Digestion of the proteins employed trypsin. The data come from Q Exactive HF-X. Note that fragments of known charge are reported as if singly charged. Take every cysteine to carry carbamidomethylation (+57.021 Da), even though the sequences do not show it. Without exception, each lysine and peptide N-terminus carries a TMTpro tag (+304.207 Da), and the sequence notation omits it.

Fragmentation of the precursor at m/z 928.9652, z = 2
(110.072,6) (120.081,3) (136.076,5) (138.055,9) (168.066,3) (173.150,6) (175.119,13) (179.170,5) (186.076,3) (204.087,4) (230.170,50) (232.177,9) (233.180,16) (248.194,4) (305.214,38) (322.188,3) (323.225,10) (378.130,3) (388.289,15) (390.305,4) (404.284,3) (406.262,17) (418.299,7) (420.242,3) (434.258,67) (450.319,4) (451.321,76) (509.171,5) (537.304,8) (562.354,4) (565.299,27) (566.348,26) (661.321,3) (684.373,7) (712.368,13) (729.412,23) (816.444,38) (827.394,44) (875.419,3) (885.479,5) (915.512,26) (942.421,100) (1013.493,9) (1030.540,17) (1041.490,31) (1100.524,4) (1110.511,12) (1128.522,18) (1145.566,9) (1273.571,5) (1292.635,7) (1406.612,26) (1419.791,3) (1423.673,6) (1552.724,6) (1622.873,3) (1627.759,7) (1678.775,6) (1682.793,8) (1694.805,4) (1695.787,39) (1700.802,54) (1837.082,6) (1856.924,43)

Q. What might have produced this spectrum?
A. {"EMFDDVSYDK": "99%"}

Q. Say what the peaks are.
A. imm. F at 120.081, imm. Y at 136.076, intact tag at 305.214, int(FDD) at 378.130, a1+ at 406.262, b1+ at 434.258, y1+ at 451.321, int(MFDD) at 509.171, a2+ at 537.304, b2+ at 565.299, y2+ at 566.348, a3+ at 684.373, b3+ at 712.368, y3+ at 729.412, y4+ at 816.444, b4+ at 827.394, y5+ at 915.512, b5+ at 942.421, a6+ at 1013.493, y6+ at 1030.540, b6+ at 1041.490, a7+ at 1100.524, b7-H2O+ at 1110.511, b7+ at 1128.522, y7+ at 1145.566, b8-H2O+ at 1273.571, y8+ at 1292.635, b9+ at 1406.612, y9+ at 1423.673, precursor+ at 1856.924

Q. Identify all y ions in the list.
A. y1, y2, y3, y4, y5, y6, y7, y8 and y9.

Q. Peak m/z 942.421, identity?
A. The ion at m/z 942.421 is b5+, corresponding to the first 5 residues (EMFDD), charge 1+.

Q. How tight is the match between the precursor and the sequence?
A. The theoretical value, m/z 928.9652, yields a relative error of 0.0 ppm.